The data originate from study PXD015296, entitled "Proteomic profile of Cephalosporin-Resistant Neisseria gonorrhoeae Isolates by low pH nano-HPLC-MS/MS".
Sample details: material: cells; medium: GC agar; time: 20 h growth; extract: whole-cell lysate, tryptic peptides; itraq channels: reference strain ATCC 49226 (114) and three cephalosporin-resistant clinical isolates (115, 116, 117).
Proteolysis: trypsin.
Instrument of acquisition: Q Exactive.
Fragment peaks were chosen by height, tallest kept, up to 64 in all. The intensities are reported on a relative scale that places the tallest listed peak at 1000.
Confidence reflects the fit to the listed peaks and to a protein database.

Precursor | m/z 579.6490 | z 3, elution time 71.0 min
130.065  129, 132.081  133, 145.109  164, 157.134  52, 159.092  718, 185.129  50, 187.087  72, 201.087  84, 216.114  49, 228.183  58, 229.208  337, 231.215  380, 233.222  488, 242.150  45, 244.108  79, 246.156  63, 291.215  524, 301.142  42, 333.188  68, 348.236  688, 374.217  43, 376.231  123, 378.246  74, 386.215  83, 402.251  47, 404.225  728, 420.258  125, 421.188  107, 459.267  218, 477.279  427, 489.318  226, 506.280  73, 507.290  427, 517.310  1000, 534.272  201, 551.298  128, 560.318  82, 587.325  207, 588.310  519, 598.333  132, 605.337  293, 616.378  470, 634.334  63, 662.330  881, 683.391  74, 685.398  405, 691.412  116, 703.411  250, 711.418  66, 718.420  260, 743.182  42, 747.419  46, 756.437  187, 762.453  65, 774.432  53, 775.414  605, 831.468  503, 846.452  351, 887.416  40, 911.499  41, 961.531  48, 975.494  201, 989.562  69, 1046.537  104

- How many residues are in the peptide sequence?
  It has 13 residues.

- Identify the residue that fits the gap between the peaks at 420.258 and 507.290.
  Difference 87.032, in line with serine (S) (residue mass 87.032).

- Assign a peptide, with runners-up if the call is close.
  (+144.10)-EM(+15.99)LQLAEALASEK(+144.10)
Confidence: secure

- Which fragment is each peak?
  145.109 cleaved tag | 246.156 a1 | 291.215 y1 | 402.251 y2-H2O | 420.258 y2 | 421.188 b2 | 506.280 a3 | 507.290 y3 | 534.272 b3 | 560.318 y4-H2O | 598.333 b4-CH4SO | 634.334 a4 | 662.330 b4 | 691.412 y5 | 711.418 b5-CH4SO | 747.419 a5 | 762.453 y6 | 775.414 b5 | 846.452 b6 | 911.499 b7-CH4SO | 975.494 b7 | 1046.537 b8
Another precursor seems to contribute: (+144.10)-TSALVSAGWLQEGK(+144.10) (3+, m/z 578.99): 333.188 b2 | 348.236 y2 | 404.225 b3 | 477.279 y3 | 517.310 b4 | 605.337 y4 | 616.378 b5 | 703.411 b6 | 718.420 y5 | 831.468 b8